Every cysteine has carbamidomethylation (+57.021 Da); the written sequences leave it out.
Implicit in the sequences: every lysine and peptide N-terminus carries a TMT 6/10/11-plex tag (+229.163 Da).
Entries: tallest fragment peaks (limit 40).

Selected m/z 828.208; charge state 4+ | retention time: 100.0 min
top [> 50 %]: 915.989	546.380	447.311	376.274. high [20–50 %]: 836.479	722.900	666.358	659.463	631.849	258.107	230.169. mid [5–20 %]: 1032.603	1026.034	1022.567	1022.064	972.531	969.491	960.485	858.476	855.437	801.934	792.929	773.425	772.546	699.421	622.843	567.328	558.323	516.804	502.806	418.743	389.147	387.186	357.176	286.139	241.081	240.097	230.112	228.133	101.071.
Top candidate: LQVEHPVTECITGLDLVQEM[+15.9949]ILVAK
Probability: 90%
Modified residues: oxidation on M20
Elemental formula: C141[13C]8H251N33[15N]2O44S2
Calculated monoisotopic mass: 3308.8130 Da
Share of listed intensity explained: 67%
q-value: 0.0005
Source protein: Propionyl-CoA carboxylase alpha chain, mitochondrial (Pcca, Q91ZA3)
Residues: 350-374
Species: Mus musculus
Measured neutral mass: 3308.803 Da
Order not shown by the fragments: L1-E4, P6-V7, C10-M20
Peaks accounted for:
y2	447.311
y1	376.274
y3	546.380
y4	659.463
int(QE)	258.107
b9^2	631.849
b5	836.479
tag ion	230.169
y5	772.546
b7^2	516.804
b4	699.421
int(QV)	228.133
b9-H2O^2	622.843
b5^2	418.743
int(QE-H2O)	240.097
int(TGLD)	387.186
int(GLD)	286.139
int(QVE)	357.176
b7	1032.603
int(QE-CO)	230.112
b8-H2O^2	558.323
immonium Q	101.071
b8^2	567.328

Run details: Biological source: Mus musculus. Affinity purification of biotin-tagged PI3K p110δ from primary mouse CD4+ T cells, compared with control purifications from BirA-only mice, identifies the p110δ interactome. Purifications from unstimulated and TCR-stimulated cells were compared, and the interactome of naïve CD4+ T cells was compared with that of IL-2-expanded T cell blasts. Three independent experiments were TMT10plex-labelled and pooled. Recorded for this sample: material: CD4+ T cell blasts; extract: streptavidin affinity purification; mixed: p110δ-AviTag vs control pull-down, unstimulated vs TCR-stimulated. Protein cleavage by trypsin. Fragment spectra were generated by HCD and measured on Q Exactive Plus.